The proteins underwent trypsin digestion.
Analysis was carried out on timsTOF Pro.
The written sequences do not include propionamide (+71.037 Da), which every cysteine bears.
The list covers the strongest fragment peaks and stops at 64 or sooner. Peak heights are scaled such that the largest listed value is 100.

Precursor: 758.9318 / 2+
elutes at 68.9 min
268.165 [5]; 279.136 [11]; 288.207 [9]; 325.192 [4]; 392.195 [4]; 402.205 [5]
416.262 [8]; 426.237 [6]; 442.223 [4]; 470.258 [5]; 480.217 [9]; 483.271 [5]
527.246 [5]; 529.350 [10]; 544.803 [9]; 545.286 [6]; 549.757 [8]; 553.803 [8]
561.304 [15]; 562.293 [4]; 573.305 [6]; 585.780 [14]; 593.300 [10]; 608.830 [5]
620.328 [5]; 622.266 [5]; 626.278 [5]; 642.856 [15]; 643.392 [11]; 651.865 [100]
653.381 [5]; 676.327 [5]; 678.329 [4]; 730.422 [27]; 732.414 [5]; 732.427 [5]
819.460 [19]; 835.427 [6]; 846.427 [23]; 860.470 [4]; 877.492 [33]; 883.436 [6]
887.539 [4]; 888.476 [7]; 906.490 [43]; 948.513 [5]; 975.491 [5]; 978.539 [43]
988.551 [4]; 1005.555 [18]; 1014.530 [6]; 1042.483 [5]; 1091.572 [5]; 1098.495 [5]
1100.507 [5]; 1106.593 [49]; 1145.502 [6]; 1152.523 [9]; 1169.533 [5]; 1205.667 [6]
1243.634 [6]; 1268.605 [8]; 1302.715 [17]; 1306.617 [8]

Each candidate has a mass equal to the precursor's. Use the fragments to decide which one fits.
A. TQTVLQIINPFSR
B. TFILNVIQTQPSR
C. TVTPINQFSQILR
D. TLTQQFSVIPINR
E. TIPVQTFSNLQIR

The answer is E.

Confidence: 99%
Assignments: 288.207 = y2, 416.262 = y3, 426.237 = int(PVQT), 529.350 = y4, 544.803 = y9-18^2+, 545.286 = y9-17^2+, 553.803 = y9^2+, 573.305 = int(PVQTF), 642.856 = y11-18^2+, 643.392 = y5, 651.865 = y11^2+, 730.422 = y6, 860.470 = y7-17, 877.492 = y7, 978.539 = y8, 1106.593 = y9, 1205.667 = y10, 1302.715 = y11